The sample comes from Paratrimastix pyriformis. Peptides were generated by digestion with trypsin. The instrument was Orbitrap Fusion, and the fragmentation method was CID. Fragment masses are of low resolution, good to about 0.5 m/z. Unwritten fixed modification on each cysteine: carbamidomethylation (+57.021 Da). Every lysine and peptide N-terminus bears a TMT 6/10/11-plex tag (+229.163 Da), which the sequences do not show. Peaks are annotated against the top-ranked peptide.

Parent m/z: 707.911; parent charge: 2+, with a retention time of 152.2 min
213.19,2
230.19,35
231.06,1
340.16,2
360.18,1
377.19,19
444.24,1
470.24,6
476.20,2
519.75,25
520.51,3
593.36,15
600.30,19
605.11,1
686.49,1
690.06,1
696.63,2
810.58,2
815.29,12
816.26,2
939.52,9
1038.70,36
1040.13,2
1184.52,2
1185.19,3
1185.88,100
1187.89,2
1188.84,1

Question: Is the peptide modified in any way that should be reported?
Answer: Negative.

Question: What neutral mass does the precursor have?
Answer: 1413.807 Da, which is the difference m/z − 1.00728 multiplied by 2.

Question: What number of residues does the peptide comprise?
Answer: 11 amino acid residues.

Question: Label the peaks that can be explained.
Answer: 213.19 y2-NH3 | 230.19 y2 | 377.19 y3 | 444.24 b2 | 476.20 y4 | 600.30 b4 | 810.58 b6 | 815.29 y7 | 816.26 y7 M+1 | 939.52 b7 | 1038.70 b8 | 1185.88 b9

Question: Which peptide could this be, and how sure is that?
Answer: TIGVPLEVFPN
Estimated confidence: firm, 99%

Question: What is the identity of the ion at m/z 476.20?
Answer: The peak at m/z 476.20 is the ion y4, which here means the last 4 residues (VFPN), charge 1+.

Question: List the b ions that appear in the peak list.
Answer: b2, b4, b6, b7, b8 and b9.

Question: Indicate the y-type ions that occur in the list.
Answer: y2, y3, y4 and y7.